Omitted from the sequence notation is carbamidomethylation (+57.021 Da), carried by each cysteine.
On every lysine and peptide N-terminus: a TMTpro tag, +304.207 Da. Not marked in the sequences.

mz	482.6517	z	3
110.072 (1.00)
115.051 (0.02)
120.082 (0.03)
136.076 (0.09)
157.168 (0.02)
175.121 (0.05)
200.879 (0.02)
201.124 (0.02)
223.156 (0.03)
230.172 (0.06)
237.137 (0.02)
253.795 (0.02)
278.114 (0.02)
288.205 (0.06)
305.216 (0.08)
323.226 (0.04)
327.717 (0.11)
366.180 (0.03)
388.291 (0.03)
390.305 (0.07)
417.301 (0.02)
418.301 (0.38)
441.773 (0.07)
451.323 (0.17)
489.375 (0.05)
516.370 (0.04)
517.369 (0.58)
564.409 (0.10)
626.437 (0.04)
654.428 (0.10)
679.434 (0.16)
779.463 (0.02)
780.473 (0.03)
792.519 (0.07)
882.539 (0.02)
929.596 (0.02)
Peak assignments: Imm-H at 110.07, int. VH at 237.14, intact tag at 305.22, b(3) 2+ at 327.72, int. HLD at 366.18, a(1) at 390.31, b(1) at 418.30, b(5) 2+ at 441.77, y(1) at 451.32, a(2) at 489.38, b(2) at 517.37, y(2) at 564.41, a(3) at 626.44, b(3) at 654.43, y(3) at 679.43, y(4) at 792.52, b(5) at 882.54
Proposed peptide: IVHLDLK
P(correct): 85%
Could also be: LVHLDLK (confidence 15%)
The sequence fits with Ile and with Leu.
Modifications: only the fixed ones
Chemical formula: C55[13C]14H118N12[15N]4O16
Theoretical neutral mass: 1444.9263 Da
Share of listed intensity explained: 83%
Bond coverage: 6 of 6
Neutral mass: 1444.933 Da
Order not fixed by the main ion series: none

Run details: Source organism: Mus musculus. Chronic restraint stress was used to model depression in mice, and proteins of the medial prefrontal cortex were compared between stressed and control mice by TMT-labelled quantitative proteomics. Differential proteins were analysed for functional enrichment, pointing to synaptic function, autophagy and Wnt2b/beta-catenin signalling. Sample conditions: material: medial prefrontal cortex. Digestion of the proteins employed trypsin. Mass spectrometer: Orbitrap Fusion Lumos.